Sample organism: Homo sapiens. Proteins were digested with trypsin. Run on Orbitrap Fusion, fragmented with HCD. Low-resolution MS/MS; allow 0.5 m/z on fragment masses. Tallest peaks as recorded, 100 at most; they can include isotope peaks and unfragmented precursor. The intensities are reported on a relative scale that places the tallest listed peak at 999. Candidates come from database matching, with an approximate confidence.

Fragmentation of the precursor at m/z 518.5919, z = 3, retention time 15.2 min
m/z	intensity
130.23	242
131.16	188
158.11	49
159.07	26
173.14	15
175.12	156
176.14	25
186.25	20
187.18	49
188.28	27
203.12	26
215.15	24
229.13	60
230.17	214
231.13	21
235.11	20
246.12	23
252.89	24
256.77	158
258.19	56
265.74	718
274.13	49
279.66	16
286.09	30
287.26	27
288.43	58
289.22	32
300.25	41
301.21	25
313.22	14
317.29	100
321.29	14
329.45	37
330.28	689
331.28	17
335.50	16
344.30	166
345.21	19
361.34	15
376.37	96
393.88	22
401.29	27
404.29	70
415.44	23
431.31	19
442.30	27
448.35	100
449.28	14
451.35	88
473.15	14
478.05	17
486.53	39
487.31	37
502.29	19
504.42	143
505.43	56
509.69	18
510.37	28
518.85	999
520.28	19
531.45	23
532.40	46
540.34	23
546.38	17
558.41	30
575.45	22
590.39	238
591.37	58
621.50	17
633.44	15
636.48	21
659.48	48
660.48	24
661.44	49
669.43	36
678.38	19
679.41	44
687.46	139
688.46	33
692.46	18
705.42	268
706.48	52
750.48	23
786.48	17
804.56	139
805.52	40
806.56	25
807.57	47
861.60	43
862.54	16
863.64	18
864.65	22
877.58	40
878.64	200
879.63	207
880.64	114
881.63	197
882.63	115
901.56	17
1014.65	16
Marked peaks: 175.12 = y1, 431.31 = b4, 504.42 = b9++, 590.39 = y11++
Peptide call: (ac)-MTVGFNSDISSVVR
Confidence in the match: 55%
Could also be: none found